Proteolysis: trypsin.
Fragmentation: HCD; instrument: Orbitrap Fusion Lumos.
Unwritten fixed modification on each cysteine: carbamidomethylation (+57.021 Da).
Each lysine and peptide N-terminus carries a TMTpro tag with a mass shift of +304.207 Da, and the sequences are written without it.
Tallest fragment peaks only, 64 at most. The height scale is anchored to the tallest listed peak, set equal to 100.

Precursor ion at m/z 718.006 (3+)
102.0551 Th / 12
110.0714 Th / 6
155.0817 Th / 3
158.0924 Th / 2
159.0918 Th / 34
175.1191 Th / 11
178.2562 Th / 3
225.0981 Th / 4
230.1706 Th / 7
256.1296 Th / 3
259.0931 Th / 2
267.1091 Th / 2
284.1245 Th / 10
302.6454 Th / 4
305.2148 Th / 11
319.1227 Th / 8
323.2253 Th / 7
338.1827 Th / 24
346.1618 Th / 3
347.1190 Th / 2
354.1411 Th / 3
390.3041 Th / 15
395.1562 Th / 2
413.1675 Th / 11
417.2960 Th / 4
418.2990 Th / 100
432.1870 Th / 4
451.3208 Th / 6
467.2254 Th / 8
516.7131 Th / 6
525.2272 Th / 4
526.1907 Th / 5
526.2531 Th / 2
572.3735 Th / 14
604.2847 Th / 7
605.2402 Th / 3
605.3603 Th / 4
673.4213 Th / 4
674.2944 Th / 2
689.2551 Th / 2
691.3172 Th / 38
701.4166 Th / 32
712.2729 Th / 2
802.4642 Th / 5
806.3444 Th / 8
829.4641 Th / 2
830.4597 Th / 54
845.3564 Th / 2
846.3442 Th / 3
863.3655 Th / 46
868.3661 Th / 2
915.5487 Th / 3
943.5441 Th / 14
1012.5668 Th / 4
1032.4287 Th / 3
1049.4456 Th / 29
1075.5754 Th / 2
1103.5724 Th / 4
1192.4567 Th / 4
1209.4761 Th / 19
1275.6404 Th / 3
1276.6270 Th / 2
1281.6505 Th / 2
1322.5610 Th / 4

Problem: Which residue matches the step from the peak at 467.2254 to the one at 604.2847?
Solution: The spacing comes out at 137.0593. That corresponds to histidine (H), residue mass 137.0589.

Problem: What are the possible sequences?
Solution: LPGEELCWGDSHEYR (99%)

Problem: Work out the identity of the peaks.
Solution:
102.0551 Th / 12 [immonium E]
110.0714 Th / 6 [immonium H]
155.0817 Th / 3 [int PG]
158.0924 Th / 2 [y1-NH3]
159.0918 Th / 34 [immonium W]
175.1191 Th / 11 [y1]
178.2562 Th / 3 [none]
225.0981 Th / 4 [int SH]
230.1706 Th / 7 [none]
256.1296 Th / 3 [none]
259.0931 Th / 2 [int EE]
267.1091 Th / 2 [int HE]
284.1245 Th / 10 [int PGE]
302.6454 Th / 4 [y4(2+)]
305.2148 Th / 11 [tag ion]
319.1227 Th / 8 [int CW-CO]
323.2253 Th / 7 [none]
338.1827 Th / 24 [y2]
346.1618 Th / 3 [y5(2+)]
347.1190 Th / 2 [int CW]
354.1411 Th / 3 [int SHE]
390.3041 Th / 15 [a1]
395.1562 Th / 2 [none]
413.1675 Th / 11 [int PGEE]
417.2960 Th / 4 [none]
418.2990 Th / 100 [b1]
432.1870 Th / 4 [y7(2+)]
451.3208 Th / 6 [none]
467.2254 Th / 8 [y3]
516.7131 Th / 6 [y8-NH3(2+)]
525.2272 Th / 4 [y8(2+)]
526.1907 Th / 5 [none]
526.2531 Th / 2 [int PGEEL]
572.3735 Th / 14 [b3]
604.2847 Th / 7 [y4]
605.2402 Th / 3 [y9(2+)]
605.3603 Th / 4 [none]
673.4213 Th / 4 [a4]
674.2944 Th / 2 [y5-NH3]
689.2551 Th / 2 [none]
691.3172 Th / 38 [y5]
701.4166 Th / 32 [b4]
712.2729 Th / 2 [none]
802.4642 Th / 5 [a5]
806.3444 Th / 8 [y6]
829.4641 Th / 2 [none]
830.4597 Th / 54 [b5]
845.3564 Th / 2 [y7-H2O]
846.3442 Th / 3 [y7-NH3]
863.3655 Th / 46 [y7]
868.3661 Th / 2 [none]
915.5487 Th / 3 [a6]
943.5441 Th / 14 [b6]
1012.5668 Th / 4 [none]
1032.4287 Th / 3 [none]
1049.4456 Th / 29 [y8]
1075.5754 Th / 2 [a7]
1103.5724 Th / 4 [b7]
1192.4567 Th / 4 [y9-NH3]
1209.4761 Th / 19 [y9]
1275.6404 Th / 3 [none]
1276.6270 Th / 2 [none]
1281.6505 Th / 2 [none]
1322.5610 Th / 4 [y10]

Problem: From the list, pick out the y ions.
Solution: y1, y2, y3, y4, y5, y6, y7, y8, y9 and y10.

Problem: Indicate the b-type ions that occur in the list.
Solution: b1, b3, b4, b5, b6 and b7.

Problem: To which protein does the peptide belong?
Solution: ADAMTS-like 5 (Adamtsl5, D3Z689), residues 76 to 90.

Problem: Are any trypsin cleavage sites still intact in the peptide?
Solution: It has none.